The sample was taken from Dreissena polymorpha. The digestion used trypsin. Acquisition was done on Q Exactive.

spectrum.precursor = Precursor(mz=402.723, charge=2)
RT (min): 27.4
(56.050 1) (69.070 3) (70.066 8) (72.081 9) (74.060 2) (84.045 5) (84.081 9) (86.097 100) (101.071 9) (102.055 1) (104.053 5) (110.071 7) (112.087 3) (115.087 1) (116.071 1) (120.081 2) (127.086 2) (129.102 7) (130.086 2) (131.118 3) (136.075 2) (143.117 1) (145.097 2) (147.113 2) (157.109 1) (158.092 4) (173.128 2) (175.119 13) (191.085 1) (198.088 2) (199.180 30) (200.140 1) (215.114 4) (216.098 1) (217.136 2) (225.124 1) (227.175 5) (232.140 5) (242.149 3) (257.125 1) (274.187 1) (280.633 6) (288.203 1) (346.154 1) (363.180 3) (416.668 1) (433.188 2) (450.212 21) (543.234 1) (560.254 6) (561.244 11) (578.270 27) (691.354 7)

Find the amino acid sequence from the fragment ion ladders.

With a charge of 2+, the precursor at m/z 402.723 amounts to 803.431 Da as a neutral molecule.

The y-ion series, read from the C-terminus, with a start of 19.018 (water plus a proton):
y1 175.119: +156.101 = R
y2 232.140: +57.021 = G
y3 363.180: +131.040 = M
y4 450.212: +87.032 = S
y5 578.270: +128.058 = Q
y6 691.354: +113.084 = L/I
The gap from the last y ion to the whole peptide (MH+) is 113.08, which corresponds to L/I

matched_peptide = ILQSMGR; calculated_mass = 803.432 Da. The steps do not tell L from I, so the letters chosen there are not shown by the ladders.

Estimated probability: 99%
Peak labels: 86.097 (imm. L/I); 199.180 (a(2)); 578.270 (y(5)); 450.212 (y(4)); 175.119 (y(1)); 561.244 (y(5)-NH3); 101.071 (imm. Q); 691.354 (y(6)); 560.254 (y(5)-H2O); 280.633 (y(5)-H2O(2+)); 227.175 (b(2)); 232.140 (y(2)); 104.053 (imm. M); 84.045 (imm. Q-NH3); 215.114 (y(2)-NH3); 158.092 (y(1)-NH3); 242.149 (internal LQ); 363.180 (y(3)); 112.087 (imm. R-NH3); 198.088 (internal QS-H2O); 433.188 (y(4)-NH3); 346.154 (y(3)-NH3); 216.098 (internal QS); 157.109 (y(1)-H2O)